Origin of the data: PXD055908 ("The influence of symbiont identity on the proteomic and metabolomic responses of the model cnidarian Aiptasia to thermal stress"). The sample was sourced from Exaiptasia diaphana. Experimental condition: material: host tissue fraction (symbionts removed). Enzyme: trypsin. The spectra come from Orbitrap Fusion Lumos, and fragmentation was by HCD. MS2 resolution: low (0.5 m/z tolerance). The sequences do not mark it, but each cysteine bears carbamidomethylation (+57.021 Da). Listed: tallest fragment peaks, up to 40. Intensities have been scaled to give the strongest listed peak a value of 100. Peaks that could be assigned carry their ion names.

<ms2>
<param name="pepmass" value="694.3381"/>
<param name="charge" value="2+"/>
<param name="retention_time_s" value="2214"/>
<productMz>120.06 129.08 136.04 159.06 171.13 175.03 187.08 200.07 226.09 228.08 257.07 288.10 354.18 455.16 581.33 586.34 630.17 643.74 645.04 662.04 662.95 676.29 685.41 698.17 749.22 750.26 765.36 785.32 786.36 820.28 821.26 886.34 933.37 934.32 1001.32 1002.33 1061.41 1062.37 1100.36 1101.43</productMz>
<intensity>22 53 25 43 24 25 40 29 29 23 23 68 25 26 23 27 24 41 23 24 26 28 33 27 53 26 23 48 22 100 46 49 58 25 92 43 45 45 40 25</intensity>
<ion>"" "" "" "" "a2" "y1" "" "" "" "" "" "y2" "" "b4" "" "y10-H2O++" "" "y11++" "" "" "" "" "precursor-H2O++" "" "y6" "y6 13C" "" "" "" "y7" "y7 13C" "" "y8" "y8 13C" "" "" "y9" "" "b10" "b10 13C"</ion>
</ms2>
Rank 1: TPQQIAGEDCIR, near certain, 99%
Modifications: only the fixed ones
Error: +3.9 ppm
Explained intensity: 45%
Bonds covered: 7 of 11
Order not shown by the fragments: P2-Q3, G7-C10